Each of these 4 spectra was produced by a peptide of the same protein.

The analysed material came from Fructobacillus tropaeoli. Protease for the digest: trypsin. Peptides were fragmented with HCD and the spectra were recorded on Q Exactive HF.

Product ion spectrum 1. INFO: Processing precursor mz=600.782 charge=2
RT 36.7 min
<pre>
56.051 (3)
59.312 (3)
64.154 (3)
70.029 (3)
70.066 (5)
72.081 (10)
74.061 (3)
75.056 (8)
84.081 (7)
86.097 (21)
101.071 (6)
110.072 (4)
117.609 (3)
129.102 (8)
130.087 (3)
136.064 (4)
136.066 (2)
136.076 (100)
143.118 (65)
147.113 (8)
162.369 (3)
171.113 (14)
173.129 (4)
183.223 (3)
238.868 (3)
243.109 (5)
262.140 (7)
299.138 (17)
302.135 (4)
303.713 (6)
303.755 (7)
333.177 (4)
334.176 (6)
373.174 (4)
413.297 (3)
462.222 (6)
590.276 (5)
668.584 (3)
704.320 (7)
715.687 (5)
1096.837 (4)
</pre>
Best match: GIYYNQEADK
Confidence: very strong, 99%
Alternative assignments: -
Marked peaks:
84.081 → K-NH3 immonium
86.097 → L/I immonium
101.071 → Q immonium
129.102 → y1-H2O
130.087 → y1-NH3
136.076 → Y immonium
143.118 → a2
147.113 → y1
171.113 → b2
243.109 → int(NQ)
262.140 → y2
333.177 → y3
334.176 → b3
462.222 → y4
590.276 → y5
704.320 → y6

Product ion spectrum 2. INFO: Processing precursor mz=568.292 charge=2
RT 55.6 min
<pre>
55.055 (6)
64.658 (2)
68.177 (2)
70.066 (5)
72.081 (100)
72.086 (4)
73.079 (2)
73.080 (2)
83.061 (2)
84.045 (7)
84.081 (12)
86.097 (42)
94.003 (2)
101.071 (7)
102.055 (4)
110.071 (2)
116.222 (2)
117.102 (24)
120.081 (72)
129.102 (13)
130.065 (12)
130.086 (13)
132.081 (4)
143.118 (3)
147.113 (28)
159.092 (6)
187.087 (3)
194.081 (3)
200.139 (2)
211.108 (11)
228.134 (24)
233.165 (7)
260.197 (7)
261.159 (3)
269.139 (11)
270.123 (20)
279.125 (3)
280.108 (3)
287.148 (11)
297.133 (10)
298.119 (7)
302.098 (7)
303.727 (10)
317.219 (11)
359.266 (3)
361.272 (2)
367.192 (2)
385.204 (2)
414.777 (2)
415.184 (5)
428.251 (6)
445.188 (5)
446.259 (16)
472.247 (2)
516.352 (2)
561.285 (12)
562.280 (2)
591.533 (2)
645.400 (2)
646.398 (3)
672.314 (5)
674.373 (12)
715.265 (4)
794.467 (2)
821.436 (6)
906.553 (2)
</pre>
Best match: QWFLDEGIK
Confidence: very strong, 99%
Alternative assignments: -
Marked peaks:
84.045 → E-H2O immonium
84.081 → K-NH3 immonium
86.097 → L/I immonium
101.071 → a1
102.055 → E immonium
120.081 → F immonium
129.102 → y1-H2O
130.086 → y1-NH3
147.113 → y1
159.092 → W immonium
233.165 → int(FL-CO)
260.197 → y2
261.159 → int(FL)
287.148 → a2
297.133 → b2-H2O
298.119 → b2-NH3
302.098 → int(DEG)
317.219 → y3
415.184 → int(LDEG)
428.251 → y4-H2O
445.188 → b3-NH3
446.259 → y4
561.285 → y5
672.314 → b5-H2O
674.373 → y6
821.436 → y7

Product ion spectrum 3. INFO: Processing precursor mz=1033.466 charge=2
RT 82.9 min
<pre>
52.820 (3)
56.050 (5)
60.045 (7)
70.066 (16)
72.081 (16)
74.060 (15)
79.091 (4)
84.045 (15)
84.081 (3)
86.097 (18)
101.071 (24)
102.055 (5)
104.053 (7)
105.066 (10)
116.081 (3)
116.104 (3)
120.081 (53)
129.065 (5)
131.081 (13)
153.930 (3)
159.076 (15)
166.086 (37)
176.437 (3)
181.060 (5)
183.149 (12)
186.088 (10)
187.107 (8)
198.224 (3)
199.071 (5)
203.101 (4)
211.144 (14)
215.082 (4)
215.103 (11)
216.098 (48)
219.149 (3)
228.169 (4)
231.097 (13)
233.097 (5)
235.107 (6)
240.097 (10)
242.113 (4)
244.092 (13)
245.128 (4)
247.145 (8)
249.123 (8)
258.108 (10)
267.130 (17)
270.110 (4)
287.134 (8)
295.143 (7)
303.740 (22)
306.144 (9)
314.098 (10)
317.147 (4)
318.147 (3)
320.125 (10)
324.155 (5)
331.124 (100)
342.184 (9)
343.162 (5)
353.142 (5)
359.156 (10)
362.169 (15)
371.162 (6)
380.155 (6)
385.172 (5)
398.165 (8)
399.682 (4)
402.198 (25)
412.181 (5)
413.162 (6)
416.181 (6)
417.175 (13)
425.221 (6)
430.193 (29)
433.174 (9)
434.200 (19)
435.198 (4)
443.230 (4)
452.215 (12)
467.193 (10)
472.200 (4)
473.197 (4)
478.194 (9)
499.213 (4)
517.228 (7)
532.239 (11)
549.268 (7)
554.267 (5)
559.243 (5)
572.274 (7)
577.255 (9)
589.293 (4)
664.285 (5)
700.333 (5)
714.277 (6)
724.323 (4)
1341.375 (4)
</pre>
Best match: SQDVFFGDFPLMTEQGTF
Confidence: very strong, 99%
Alternative assignments: -
Marked peaks:
60.045 → a1
70.066 → P immonium
72.081 → V immonium
74.060 → T immonium
84.045 → E-H2O immonium
86.097 → L/I immonium
101.071 → Q immonium
102.055 → E immonium
104.053 → M immonium
120.081 → F immonium
131.081 → int(GT-CO)
159.076 → int(GT)
166.086 → y1
183.149 → int(PL-CO)
186.088 → int(QG)
187.107 → int(DV-CO)
199.071 → b2-NH3
203.101 → int(TE-CO)
211.144 → int(PL)
215.082 → int(MT-H2O)
215.103 → int(DV)
216.098 → b2
219.149 → int(VF-CO)
231.097 → int(TE)
233.097 → int(MT)
240.097 → int(EQ-H2O)
244.092 → int(QD)
245.128 → int(FP)
247.145 → int(VF)
249.123 → y2-H2O
258.108 → int(EQ)
267.130 → y2
287.134 → int(QGT)
295.143 → int(FF)
306.144 → y3-H2O
314.098 → b3-NH3
320.125 → int(FGD)
324.155 → y3
331.124 → b3
342.184 → int(PLM)
343.162 → int(QDV)
359.156 → int(TEQ)
362.169 → int(DVF)
402.198 → a4
412.181 → b4-H2O
413.162 → b4-NH3
417.175 → int(GDFP)
430.193 → b4
434.200 → y4-H2O
443.230 → int(PLMT)
452.215 → y4
467.193 → int(FFGD)
549.268 → a5
559.243 → b5-H2O
572.274 → int(PLMTE)
577.255 → b5
664.285 → y6-H2O
700.333 → int(PLMTEQ)
724.323 → b6

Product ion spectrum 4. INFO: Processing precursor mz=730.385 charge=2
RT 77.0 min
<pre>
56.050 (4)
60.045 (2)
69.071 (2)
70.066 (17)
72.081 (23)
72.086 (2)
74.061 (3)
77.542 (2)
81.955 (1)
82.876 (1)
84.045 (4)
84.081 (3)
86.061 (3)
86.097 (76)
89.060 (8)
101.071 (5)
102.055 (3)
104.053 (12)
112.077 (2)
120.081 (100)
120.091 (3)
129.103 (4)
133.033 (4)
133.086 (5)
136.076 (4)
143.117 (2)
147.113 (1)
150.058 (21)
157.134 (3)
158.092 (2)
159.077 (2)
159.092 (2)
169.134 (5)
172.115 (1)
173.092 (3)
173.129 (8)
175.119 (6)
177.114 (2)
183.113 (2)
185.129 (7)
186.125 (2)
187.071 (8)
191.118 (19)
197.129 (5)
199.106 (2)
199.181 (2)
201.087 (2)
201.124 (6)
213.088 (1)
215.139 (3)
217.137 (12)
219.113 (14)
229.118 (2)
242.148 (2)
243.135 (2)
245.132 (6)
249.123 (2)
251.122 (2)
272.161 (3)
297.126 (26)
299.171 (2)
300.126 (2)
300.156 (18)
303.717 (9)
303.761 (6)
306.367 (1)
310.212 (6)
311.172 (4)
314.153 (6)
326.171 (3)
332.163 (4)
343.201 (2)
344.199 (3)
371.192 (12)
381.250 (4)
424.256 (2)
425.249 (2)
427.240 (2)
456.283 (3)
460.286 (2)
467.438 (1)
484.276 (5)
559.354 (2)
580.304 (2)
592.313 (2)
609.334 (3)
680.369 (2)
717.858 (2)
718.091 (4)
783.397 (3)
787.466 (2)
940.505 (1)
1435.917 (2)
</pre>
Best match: GELALGQNPVIAFM
Confidence: very strong, 99%
Alternative assignments: -
Marked peaks:
70.066 → P immonium
72.081 → V immonium
84.045 → E-H2O immonium
86.097 → L/I immonium
101.071 → Q immonium
102.055 → E immonium
104.053 → M immonium
120.081 → F immonium
150.058 → y1
157.134 → int(LA-CO)
159.077 → a2
169.134 → int(PV-CO)
185.129 → int(LA)
187.071 → b2
191.118 → int(AF-CO)
197.129 → int(PV)
215.139 → int(EL-CO)
219.113 → int(AF)
242.148 → int(ALG)
243.135 → int(EL)
272.161 → a3
297.126 → y2
299.171 → int(LGQ)
300.156 → b3
310.212 → int(PVI)
311.172 → int(NPV)
371.192 → b4
381.250 → int(PVIA)
424.256 → int(NPVI)
456.283 → a5
484.276 → b5
783.397 → b8

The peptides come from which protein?
DNA-directed RNA polymerase subunit beta (rpoB, A0A3F3HHE0).

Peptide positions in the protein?
QWFLDEGIK (38-46), SQDVFFGDFPLMTEQGTF (108-125), GIYYNQEADK (143-152), GELALGQNPVIAFM (749-762).

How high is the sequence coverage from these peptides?
Coverage by residue: 51 of 1205 (4%).